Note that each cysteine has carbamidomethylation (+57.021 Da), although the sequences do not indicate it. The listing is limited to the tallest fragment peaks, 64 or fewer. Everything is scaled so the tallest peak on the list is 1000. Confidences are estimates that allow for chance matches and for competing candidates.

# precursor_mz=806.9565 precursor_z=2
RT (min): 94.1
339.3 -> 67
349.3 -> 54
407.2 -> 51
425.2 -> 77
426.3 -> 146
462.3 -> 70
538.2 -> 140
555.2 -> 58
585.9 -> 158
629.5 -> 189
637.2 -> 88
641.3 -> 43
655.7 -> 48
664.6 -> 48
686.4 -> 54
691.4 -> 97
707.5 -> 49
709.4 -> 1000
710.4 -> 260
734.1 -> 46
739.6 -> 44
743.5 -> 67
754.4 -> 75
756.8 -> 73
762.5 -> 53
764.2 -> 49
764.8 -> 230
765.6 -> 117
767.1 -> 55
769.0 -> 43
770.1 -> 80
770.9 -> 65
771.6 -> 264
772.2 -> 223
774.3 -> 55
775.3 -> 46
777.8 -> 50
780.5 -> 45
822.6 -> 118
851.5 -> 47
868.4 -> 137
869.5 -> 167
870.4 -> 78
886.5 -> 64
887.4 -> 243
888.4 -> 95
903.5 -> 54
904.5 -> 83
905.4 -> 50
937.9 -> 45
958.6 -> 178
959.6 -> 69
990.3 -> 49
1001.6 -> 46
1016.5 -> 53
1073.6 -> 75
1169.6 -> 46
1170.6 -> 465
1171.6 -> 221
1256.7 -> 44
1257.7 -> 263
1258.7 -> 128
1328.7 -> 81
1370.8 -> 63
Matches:
#1 QNISPDK(+8)IPWSALK(+8) | 0.99
PTMs: a heavy SILAC label on K7 and a heavy SILAC label on K14 | Formula: C61[13C]12H117N15[15N]4O21 | Calculated monoisotopic mass: 1611.8955 Da | Error: +1.8 ppm | Taxon: Homo sapiens
Assigned peaks: b4-H2O (425.2), y4 (426.3), y10++ (585.9), y11++ (629.5), b6-H2O (637.2), y6-H2O (691.4), y6 (709.4), y6 13C (710.4), b7-NH3 (774.3), y7 (822.6), b8-H2O (886.5), b8-NH3 (887.4), b8-NH3 13C (888.4), b8 (904.5), b8 13C (905.4), y8 (958.6), y8 13C (959.6), b9 (1001.6), y9 (1073.6), b10-H2O (1169.6), y10 (1170.6), y10 13C (1171.6), b11-H2O (1256.7), y11 or b11-NH3 (1257.7), b12-NH3 (1328.7), y12 (1370.8)

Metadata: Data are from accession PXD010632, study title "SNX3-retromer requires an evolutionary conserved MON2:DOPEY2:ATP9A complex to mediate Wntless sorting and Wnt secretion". Species sampled: Homo sapiens. Sample conditions: strain: RPE-1; material: cell lysate; extract: GFP nanotrap immunoprecipitation; silac channels: GFP (light), GFP-SNX3 (medium), GFP-SNX12 (heavy). Proteins were proteolysed with trypsin. MS/MS on LTQ Orbitrap Velos, fragmentation by CID. Fragment m/z values are accurate only to about 0.5.